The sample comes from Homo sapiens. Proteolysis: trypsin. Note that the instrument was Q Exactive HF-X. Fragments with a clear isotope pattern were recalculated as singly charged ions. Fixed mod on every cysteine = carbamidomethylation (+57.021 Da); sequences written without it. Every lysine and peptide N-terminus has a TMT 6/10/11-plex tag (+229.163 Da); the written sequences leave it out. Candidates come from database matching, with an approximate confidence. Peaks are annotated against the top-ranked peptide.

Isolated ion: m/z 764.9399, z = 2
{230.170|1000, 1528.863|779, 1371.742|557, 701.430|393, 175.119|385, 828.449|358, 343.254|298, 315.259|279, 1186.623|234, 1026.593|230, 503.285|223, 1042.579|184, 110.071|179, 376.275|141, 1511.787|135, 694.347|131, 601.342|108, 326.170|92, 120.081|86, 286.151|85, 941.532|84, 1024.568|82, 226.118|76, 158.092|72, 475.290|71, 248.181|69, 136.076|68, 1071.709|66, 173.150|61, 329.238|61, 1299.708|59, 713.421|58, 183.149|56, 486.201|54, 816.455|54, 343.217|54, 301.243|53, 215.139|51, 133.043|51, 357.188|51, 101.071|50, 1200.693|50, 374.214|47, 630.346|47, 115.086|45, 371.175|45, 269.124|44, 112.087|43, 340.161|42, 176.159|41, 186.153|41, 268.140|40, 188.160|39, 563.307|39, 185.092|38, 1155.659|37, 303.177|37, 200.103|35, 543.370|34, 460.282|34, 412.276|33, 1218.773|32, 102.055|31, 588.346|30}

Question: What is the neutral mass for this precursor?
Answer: The neutral mass is 1527.865 Da, from (m/z − 1.00728) × 2.

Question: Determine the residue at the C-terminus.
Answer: Arginine [R].

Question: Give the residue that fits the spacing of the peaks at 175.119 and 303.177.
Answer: Spacing 128.058 -> glutamine (Q), residue mass 128.059.

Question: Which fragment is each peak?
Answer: 101.07 = imm. Q | 112.09 = imm. R-NH3 | 133.04 = imm. C(cam) | 158.09 = y1-NH3 | 175.12 = y1 | 200.10 = internal-AQ | 215.14 = internal-IT | 230.17 = intact tag | 286.15 = y2-NH3 | 303.18 = y2 | 315.26 = a1 | 326.17 = internal-PID | 343.25 = b1 | 357.19 = y3-NH3 | 371.18 = internal-CPI | 374.21 = y3 | 475.29 = a2 | 486.20 = internal-CPID | 503.29 = b2 | 588.35 = y5 | 701.43 = y6 | 713.42 = b4 | 816.46 = y7 | 828.45 = b5 | 941.53 = b6 | 1024.57 = b7-H2O | 1026.59 = y9 | 1042.58 = b7 | 1155.66 = b8 | 1186.62 = y10 | 1528.86 = precursor

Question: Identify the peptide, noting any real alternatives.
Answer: ICPIDITLAQR, 99%

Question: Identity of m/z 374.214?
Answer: Assignment for m/z 374.214: y3, i.e. the last 3 residues (AQR), charge 1+.

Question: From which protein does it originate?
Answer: Eukaryotic translation initiation factor 2D (EIF2D, P41214), residues 488 to 498.

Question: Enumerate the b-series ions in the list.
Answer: b1, b2, b4, b5, b6, b7 and b8.